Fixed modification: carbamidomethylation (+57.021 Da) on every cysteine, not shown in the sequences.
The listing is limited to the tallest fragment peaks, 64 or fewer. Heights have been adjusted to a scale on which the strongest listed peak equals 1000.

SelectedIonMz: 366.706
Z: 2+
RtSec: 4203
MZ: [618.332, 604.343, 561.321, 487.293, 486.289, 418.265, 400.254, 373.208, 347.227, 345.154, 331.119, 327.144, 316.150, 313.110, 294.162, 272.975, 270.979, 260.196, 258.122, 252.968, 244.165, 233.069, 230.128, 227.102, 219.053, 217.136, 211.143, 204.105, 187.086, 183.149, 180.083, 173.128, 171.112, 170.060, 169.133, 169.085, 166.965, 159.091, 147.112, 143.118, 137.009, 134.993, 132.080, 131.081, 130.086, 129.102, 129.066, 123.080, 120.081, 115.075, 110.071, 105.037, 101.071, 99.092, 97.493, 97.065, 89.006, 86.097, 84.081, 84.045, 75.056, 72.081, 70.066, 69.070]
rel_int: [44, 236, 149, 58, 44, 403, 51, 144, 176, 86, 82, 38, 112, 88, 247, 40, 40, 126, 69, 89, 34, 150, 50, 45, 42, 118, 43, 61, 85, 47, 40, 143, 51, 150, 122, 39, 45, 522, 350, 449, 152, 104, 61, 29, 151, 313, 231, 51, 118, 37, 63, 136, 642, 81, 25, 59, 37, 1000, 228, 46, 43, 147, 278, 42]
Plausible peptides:
* GAWASLK, strong
* GAWASIK, very weak
These differ only by I and L, which have the same mass.
Modified residues: none
Chemical formula: C34H53N9O9
Explained intensity: 55%
Bonds covered: 5 of 6
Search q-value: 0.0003
Precursor neutral mass: 731.397 Da
Order not fixed by the main ion series: G1-A2
Assigned peaks (top candidate):
  147.112 y1+
  260.196 y2+
  347.227 y3+
  418.265 y4+
  604.343 y5+
  129.066 b2+
  129.102 y1-H2O+
  130.086 y1-NH3+
  400.254 y4-H2O+
  294.162 y5-NH3++
  101.071 a2+
  230.128 internal AW-CO
  258.122 internal AW
  327.144 internal WAS-H2O
  345.154 internal WAS
  84.081 imm. K-NH3
  86.097 imm. L/I
  159.091 imm. W

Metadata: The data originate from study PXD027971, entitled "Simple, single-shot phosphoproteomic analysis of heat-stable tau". The study covers Macaca mulatta and Rattus norvegicus. The sample: material: dorsolateral prefrontal cortex; time: 19.5 years of age; age group: aged, low tau phosphorylation; extract: heat-stable fraction, total lysate (unenriched). For digestion, trypsin was used. Acquired on Q Exactive.